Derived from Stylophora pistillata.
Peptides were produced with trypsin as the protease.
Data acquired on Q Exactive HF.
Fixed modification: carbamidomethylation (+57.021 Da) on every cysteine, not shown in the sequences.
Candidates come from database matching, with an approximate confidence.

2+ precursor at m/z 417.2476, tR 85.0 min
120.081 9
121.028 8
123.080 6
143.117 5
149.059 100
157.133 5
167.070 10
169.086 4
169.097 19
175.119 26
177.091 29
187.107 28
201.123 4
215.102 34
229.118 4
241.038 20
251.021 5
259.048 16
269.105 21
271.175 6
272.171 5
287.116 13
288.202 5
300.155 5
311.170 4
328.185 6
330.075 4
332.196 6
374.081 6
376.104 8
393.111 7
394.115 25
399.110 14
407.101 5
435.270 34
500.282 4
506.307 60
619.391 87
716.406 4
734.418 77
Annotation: y1 +R = 175.119, y2 +L = 288.202, y3 +F = 435.270, y4 +A = 506.307, y5 +L = 619.391, y6 +D = 734.418, b2 +VD = 215.102, b3 +L = 328.185, y2-NH3 = 271.175, y6-H2O = 716.406, a2 = 187.107, internal DL-CO = 201.123, internal DL = 229.118, internal DLA = 300.155, internal LAF = 332.196, immonium F = 120.081
Match: VDLAFLR, confident, 99%
Modified residues: none; Theoretical neutral mass: 832.4807 Da; Error: -0.0 ppm; Matched intensity: 53%; Precursor neutral mass: 832.481 Da; Order not shown by the fragments: none